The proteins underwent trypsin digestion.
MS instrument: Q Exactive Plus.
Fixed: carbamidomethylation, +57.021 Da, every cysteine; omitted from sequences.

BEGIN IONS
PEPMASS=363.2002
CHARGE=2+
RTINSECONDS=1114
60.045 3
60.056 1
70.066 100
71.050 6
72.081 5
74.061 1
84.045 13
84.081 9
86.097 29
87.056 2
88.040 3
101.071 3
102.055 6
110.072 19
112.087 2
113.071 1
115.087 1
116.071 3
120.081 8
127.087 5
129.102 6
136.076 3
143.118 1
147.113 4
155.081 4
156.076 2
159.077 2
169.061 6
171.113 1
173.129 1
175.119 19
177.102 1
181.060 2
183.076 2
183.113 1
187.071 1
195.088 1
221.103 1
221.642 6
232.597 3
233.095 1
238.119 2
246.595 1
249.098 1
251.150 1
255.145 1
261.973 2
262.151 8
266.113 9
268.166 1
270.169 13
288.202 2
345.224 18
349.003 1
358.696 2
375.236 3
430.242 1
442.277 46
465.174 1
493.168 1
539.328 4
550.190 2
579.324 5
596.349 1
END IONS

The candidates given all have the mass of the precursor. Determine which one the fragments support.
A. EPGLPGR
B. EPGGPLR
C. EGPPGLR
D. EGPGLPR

Choice C (EGPPGLR). Matched b and y ions stand at 4 for A, 5 for B, 9 for C and 7 for D.

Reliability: very strong, 99%
Fragment ions: immonium P 70.066, immonium E-H2O 84.045, immonium L/I 86.097, a1 102.055, immonium R-NH3 112.087, internal GP-CO 127.087, internal GL-CO 143.118, internal GP 155.081, a2 159.077, b2-H2O 169.061, internal GL 171.113, y1 175.119, b2 187.071, y4(2+) 221.642, b3-H2O 266.113, internal PGL 268.166, y5(2+) 270.169, y2 288.202, y3 345.224, y4 442.277, y5 539.328, y6-NH3 579.324, y6 596.349